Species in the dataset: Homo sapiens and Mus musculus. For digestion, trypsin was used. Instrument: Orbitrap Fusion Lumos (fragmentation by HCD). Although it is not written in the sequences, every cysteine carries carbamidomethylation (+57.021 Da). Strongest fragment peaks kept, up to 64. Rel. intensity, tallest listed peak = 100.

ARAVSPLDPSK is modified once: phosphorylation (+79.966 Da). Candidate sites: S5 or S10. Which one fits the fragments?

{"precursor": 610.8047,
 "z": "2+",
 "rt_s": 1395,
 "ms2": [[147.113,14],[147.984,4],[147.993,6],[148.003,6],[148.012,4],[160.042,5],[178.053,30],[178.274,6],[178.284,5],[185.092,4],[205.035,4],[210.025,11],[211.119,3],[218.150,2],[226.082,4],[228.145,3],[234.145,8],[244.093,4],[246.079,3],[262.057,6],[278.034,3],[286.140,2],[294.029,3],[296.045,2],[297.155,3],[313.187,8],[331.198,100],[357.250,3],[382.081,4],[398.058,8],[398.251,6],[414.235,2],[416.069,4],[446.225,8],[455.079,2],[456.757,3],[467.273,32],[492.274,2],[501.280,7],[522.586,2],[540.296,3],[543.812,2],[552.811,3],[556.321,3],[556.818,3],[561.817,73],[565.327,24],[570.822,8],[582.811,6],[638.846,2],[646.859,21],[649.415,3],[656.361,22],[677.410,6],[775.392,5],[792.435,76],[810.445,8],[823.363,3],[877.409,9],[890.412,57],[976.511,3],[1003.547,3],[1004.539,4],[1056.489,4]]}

It sits on S5: ARAVS(ph)PLDPSK. The fragment evidence, y3 at 331.198, y6 at 656.361 and b8 at 890.412, agrees with S5 but not with S10.

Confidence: 99%
What each peak is: y1 at 147.113; int(PS) at 185.092; b2-NH3 at 211.119; b2 at 228.145; y2 at 234.145; y3-H2O at 313.187; y3 at 331.198; b4 at 398.251; y4 at 446.225; b5-H3PO4 at 467.273; precursor-H3PO4^2 at 561.817; y6 at 656.361; b7-H3PO4 at 677.410; b7 at 775.392; b8-H3PO4 at 792.435; y7 at 823.363; b8 at 890.412; b10-H2O at 1056.489